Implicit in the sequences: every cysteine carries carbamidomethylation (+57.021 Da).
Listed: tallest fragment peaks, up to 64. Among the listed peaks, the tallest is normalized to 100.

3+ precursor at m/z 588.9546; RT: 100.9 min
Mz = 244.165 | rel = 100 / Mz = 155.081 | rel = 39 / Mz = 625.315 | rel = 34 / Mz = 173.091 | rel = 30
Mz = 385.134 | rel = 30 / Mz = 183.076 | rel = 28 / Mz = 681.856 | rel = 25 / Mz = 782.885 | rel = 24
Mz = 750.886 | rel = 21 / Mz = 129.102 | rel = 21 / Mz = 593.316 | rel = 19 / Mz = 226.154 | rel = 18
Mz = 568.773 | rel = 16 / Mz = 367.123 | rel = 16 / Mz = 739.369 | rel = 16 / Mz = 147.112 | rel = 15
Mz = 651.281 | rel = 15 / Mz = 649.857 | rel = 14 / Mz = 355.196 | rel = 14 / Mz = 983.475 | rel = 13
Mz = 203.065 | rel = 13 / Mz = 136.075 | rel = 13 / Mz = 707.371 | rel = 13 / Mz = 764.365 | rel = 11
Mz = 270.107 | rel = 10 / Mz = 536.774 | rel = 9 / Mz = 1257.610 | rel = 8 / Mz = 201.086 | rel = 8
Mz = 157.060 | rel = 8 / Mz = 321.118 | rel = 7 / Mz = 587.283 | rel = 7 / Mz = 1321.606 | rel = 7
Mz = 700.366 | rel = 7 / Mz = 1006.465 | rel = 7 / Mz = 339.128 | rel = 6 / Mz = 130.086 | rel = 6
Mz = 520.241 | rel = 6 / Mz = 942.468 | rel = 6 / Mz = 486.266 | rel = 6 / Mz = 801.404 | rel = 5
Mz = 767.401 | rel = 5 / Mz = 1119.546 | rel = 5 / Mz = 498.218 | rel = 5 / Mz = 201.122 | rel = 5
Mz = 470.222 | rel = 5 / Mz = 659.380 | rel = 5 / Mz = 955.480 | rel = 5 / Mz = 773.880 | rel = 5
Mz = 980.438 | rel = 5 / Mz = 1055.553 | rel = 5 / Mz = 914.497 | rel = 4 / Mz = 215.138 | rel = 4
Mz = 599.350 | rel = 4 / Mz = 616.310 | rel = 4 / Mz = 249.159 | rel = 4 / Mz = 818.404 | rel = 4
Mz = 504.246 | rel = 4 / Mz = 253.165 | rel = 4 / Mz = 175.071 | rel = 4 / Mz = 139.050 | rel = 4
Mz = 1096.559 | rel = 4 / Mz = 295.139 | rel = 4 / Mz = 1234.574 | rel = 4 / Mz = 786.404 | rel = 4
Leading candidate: EASDLLRSELMM[+15.9949]EPK
How sure: 55%
Also possible: EASDLLRSELM[+15.9949]MEPK (confidence 45%)
Protein's organism: Sparus aurata; Observed mass: 1763.842 Da
Annotation (top candidate):
Mz = 244.165 | rel = 100 | assignment = y2 / Mz = 155.081 | rel = 39 | assignment = n/a / Mz = 625.315 | rel = 34 | assignment = y10²⁺ / Mz = 173.091 | rel = 30 | assignment = a2
Mz = 385.134 | rel = 30 | assignment = b4-H2O / Mz = 183.076 | rel = 28 | assignment = b2-H2O / Mz = 681.856 | rel = 25 | assignment = y11²⁺ / Mz = 782.885 | rel = 24 | assignment = y13²⁺
Mz = 750.886 | rel = 21 | assignment = y13-CH4SO²⁺ / Mz = 129.102 | rel = 21 | assignment = y1-H2O / Mz = 593.316 | rel = 19 | assignment = y10-CH4SO²⁺ / Mz = 226.154 | rel = 18 | assignment = y2-H2O
Mz = 568.773 | rel = 16 | assignment = y9²⁺ / Mz = 367.123 | rel = 16 | assignment = n/a / Mz = 739.369 | rel = 16 | assignment = y12²⁺ / Mz = 147.112 | rel = 15 | assignment = y1
Mz = 651.281 | rel = 15 | assignment = y5 / Mz = 649.857 | rel = 14 | assignment = y11-CH4SO²⁺ / Mz = 355.196 | rel = 14 | assignment = y3-H2O / Mz = 983.475 | rel = 13 | assignment = b9-H2O
Mz = 203.065 | rel = 13 | assignment = internal-SD / Mz = 136.075 | rel = 13 | assignment = n/a / Mz = 707.371 | rel = 13 | assignment = y12-CH4SO²⁺ / Mz = 764.365 | rel = 11 | assignment = y6
Mz = 270.107 | rel = 10 | assignment = b3-H2O / Mz = 536.774 | rel = 9 | assignment = y9-CH4SO²⁺ / Mz = 1257.610 | rel = 8 | assignment = n/a / Mz = 201.086 | rel = 8 | assignment = b2
Mz = 157.060 | rel = 8 | assignment = n/a / Mz = 321.118 | rel = 7 | assignment = n/a / Mz = 587.283 | rel = 7 | assignment = y5-CH4SO / Mz = 1321.606 | rel = 7 | assignment = n/a
Mz = 700.366 | rel = 7 | assignment = y6-CH4SO / Mz = 1006.465 | rel = 7 | assignment = n/a / Mz = 339.128 | rel = 6 | assignment = n/a / Mz = 130.086 | rel = 6 | assignment = y1-NH3
Mz = 520.241 | rel = 6 | assignment = y4 / Mz = 942.468 | rel = 6 | assignment = n/a / Mz = 486.266 | rel = 6 | assignment = internal-LRSE / Mz = 801.404 | rel = 5 | assignment = n/a
Mz = 767.401 | rel = 5 | assignment = b7-H2O / Mz = 1119.546 | rel = 5 | assignment = n/a / Mz = 498.218 | rel = 5 | assignment = b5-H2O / Mz = 201.122 | rel = 5 | assignment = n/a
Mz = 470.222 | rel = 5 | assignment = n/a / Mz = 659.380 | rel = 5 | assignment = n/a / Mz = 955.480 | rel = 5 | assignment = n/a / Mz = 773.880 | rel = 5 | assignment = y13-H2O²⁺
Mz = 980.438 | rel = 5 | assignment = y8 / Mz = 1055.553 | rel = 5 | assignment = n/a / Mz = 914.497 | rel = 4 | assignment = n/a / Mz = 215.138 | rel = 4 | assignment = n/a
Mz = 599.350 | rel = 4 | assignment = n/a / Mz = 616.310 | rel = 4 | assignment = y10-H2O²⁺ / Mz = 249.159 | rel = 4 | assignment = n/a / Mz = 818.404 | rel = 4 | assignment = y14²⁺
Mz = 504.246 | rel = 4 | assignment = n/a / Mz = 253.165 | rel = 4 | assignment = n/a / Mz = 175.071 | rel = 4 | assignment = internal-SD-CO / Mz = 139.050 | rel = 4 | assignment = n/a
Mz = 1096.559 | rel = 4 | assignment = b10-H2O / Mz = 295.139 | rel = 4 | assignment = n/a / Mz = 1234.574 | rel = 4 | assignment = n/a / Mz = 786.404 | rel = 4 | assignment = y14-CH4SO²⁺

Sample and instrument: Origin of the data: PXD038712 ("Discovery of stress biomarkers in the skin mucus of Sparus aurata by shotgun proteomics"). Source species: Sparus aurata. Recorded for this sample: material: skin mucus; treatment: hypoxia. The proteins were cleaved with trypsin. Instrument for these spectra: Q Exactive.